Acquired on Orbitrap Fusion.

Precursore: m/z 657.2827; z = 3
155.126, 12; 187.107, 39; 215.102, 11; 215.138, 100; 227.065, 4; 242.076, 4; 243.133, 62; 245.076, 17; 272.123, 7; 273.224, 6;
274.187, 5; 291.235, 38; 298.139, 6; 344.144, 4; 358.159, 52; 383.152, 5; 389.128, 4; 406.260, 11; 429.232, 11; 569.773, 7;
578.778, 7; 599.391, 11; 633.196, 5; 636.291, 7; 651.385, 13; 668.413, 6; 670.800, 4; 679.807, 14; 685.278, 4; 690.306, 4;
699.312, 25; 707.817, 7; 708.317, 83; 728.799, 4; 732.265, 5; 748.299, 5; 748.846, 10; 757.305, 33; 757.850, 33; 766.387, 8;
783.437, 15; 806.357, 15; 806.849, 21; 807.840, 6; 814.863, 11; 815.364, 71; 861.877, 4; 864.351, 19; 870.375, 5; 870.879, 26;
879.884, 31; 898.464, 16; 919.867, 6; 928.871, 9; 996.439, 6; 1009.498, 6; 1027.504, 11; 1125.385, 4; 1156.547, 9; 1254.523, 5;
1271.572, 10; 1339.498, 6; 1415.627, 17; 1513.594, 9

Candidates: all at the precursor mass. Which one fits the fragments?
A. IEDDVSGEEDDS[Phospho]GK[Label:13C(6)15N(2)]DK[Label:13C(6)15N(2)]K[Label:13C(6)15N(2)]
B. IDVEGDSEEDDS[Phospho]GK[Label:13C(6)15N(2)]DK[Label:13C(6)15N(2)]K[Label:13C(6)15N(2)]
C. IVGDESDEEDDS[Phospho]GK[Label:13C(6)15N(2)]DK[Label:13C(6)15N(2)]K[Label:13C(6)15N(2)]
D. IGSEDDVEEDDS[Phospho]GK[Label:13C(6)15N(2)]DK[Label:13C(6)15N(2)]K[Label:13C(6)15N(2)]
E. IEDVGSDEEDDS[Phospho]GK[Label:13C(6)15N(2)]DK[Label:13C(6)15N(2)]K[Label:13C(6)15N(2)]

(E)
b and y ion matches: 12 for A, 11 for B, 10 for C, 8 for D and 15 for E.

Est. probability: 0.99
Fragment annotation: y1 at 155.126, y2 at 291.235, y3 at 406.260, y5 at 599.391, y6 at 766.387, y8 at 996.439, y10 at 1254.523, y11++ at 685.278, y12++ at 728.799, y13 at 1513.594, y13++ at 757.305, y15++ at 864.351, y16++ at 928.871, b2 at 243.133, b3 at 358.159, y2-H2O at 273.224, y6-H3PO4 at 668.413, y7-H3PO4 at 783.437, y8-H3PO4 at 898.464, y9-H3PO4 at 1027.504, y10-H3PO4 at 1156.547, y10-H3PO4++ at 578.778, y11-H3PO4 at 1271.572, y11-H3PO4++ at 636.291, y12-H3PO4++ at 679.807, y13-H3PO4 at 1415.627, y13-H3PO4++ at 708.317, y13-H2O++ at 748.299, y14-H3PO4++ at 757.850, y15-H3PO4++ at 815.364, y16-H3PO4++ at 879.884, y16-H2O++ at 919.867, a2 at 215.138, int DV-CO at 187.107, int DV at 215.102, int ED-H2O at 227.065, int ED at 245.076, int DVG at 272.123, int EDV at 344.144, int GSDE at 389.128